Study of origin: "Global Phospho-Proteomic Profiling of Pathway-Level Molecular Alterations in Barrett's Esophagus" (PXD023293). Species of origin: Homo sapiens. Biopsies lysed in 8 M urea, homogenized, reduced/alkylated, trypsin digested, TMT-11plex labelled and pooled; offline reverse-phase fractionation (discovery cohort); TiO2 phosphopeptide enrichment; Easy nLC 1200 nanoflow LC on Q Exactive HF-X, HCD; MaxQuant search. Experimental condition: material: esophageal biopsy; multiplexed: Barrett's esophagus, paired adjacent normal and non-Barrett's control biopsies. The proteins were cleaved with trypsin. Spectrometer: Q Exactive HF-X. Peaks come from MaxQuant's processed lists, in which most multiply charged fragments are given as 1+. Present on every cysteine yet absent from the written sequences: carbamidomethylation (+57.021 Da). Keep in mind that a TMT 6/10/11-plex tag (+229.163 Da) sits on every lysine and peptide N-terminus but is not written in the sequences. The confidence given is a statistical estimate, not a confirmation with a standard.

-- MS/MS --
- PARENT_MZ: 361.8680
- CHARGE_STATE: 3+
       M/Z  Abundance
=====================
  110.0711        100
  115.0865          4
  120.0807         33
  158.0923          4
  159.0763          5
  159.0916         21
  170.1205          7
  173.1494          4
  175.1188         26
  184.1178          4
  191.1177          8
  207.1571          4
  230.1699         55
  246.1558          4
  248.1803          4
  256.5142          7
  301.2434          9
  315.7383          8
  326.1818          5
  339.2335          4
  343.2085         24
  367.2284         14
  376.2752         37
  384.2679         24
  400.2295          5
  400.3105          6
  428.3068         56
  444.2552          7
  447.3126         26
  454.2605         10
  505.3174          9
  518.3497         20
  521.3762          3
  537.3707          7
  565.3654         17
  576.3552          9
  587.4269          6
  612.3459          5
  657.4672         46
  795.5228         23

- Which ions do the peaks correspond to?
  {"175.1188": "y1", "246.1558": "y2", "343.2085": "y3", "444.2552": "y4", "367.2284": "b1", "184.1178": "b1++", "454.2605": "b2", "158.0923": "y1-NH3", "326.1818": "y3-NH3", "339.2335": "a1", "612.3459": "a3", "110.0711": "imm. H", "159.0916": "imm. W", "230.1699": "tag ion"}

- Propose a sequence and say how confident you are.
  1) HSWTPAR [almost certain, 99%]

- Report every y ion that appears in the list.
  y1, y2, y3 and y4.

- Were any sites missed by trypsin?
  None were missed.